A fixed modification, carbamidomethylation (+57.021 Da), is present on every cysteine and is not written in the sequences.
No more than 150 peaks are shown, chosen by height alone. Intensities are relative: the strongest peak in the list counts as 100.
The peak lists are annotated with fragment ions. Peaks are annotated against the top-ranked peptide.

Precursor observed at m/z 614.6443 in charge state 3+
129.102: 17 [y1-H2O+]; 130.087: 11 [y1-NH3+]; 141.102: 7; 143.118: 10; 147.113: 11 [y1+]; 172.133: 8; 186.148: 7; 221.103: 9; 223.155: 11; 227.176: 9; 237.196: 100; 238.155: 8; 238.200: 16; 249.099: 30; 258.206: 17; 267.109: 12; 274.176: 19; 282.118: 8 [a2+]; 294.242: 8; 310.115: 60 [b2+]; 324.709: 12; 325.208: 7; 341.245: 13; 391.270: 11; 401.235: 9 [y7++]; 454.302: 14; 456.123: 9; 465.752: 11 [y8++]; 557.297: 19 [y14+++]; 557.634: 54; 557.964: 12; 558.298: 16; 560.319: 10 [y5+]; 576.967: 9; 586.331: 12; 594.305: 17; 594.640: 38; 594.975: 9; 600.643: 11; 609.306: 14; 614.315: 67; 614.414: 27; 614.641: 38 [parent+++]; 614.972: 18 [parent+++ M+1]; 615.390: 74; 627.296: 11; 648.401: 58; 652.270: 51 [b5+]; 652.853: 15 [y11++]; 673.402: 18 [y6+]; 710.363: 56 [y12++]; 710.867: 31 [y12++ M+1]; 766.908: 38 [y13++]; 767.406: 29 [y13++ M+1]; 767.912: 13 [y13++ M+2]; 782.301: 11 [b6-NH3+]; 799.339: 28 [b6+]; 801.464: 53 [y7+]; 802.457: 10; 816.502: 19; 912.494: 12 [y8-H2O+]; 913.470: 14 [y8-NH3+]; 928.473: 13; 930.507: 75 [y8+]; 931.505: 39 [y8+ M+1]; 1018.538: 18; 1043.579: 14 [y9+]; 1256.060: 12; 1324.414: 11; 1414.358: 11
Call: (carb)-EHIDNFLEQLRAGEK - 99%
Error: +2.3 ppm
Backbone bonds with an ion: 11 of 14
Protein match: Mis18-binding protein 1 (MIS18BP1, Q6P0N0)
Position in protein: 469-483
Organism: Homo sapiens
Measured neutral mass: 1840.911 Da
Residues whose order the peaks leave open: R11-E14

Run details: The sample under study is from Homo sapiens. Digestion: trypsin. Ions fragmented via HCD.